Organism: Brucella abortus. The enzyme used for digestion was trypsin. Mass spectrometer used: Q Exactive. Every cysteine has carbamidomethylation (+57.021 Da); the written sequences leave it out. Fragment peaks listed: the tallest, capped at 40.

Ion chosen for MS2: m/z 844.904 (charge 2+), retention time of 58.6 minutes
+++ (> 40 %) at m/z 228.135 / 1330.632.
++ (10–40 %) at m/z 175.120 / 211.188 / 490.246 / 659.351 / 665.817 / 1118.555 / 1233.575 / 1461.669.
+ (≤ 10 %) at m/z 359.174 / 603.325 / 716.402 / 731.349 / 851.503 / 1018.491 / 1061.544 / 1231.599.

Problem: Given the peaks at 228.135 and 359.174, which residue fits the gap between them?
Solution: Gap of 131.039 observed, consistent with residue mass 131.040 for methionine (M).

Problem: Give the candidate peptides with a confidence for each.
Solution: VQMPDGSEELIWER (confidence 99%)

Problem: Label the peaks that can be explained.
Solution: 1330.632 [y11], 228.135 [b2], 1118.555 [y9], 1461.669 [y12], 175.120 [y1], 665.817 [y11(2+)], 1233.575 [y10], 490.246 [y3], 603.325 [y4], 716.402 [y5], 359.174 [b3], 731.349 [y12(2+)], 1061.544 [y8]